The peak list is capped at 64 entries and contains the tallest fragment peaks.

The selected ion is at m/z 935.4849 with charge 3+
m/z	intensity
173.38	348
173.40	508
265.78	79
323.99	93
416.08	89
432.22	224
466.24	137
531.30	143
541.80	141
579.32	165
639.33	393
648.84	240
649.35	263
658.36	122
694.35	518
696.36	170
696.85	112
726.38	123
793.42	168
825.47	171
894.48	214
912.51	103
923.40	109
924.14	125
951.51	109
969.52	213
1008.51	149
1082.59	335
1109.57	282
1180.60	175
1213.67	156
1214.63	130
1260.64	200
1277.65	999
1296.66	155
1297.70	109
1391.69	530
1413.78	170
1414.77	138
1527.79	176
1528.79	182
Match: VTHQLFVSGLMTVNPATNTVYVNNGK
Estimated probability: 0.99
Modifications: none | Elemental formula: C124H198N34O38S | Mass error: +0.1 ppm | Share of listed intensity explained: 75% | Bonds covered: 16 of 25 | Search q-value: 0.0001 | Stretches of unproven order: V1-Q4, F6-V7, M11-V13, N23-K26
Assigned peaks: 432.22 is y4; 531.30 is y5; 694.35 is y6; 793.42 is y7; 894.48 is y8; 1008.51 is y9; 1109.57 is y10; 1180.60 is y11; 1277.65 is y12; 639.33 is y12^2+; 1391.69 is y13; 696.36 is y13^2+; 466.24 is b4; 579.32 is b5; 825.47 is b7; 912.51 is b8; 969.52 is b9; 1082.59 is b10; 541.80 is b10^2+; 1413.78 is b13; 1527.79 is b14; 1260.64 is y12-NH3; 951.51 is b9-H2O; 1296.66 is b12-H2O; 648.84 is b12-H2O^2+; 649.35 is b12-H2O^2+ iso1; 1528.79 is b14 iso1

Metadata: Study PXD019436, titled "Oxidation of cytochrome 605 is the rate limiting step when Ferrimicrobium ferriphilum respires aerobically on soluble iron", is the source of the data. Organism: Ferrimicrobium acidiphilum DSM 19497. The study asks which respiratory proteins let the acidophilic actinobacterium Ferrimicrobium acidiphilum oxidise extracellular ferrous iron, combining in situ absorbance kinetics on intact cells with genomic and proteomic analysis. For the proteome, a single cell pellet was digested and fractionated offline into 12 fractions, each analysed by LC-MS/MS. The sample: run type: fraction series; strain: DSM 19497; material: cells; fraction: basic reverse phase fraction 06. Enzyme: trypsin. Spectra were recorded on Orbitrap Fusion using HCD fragmentation.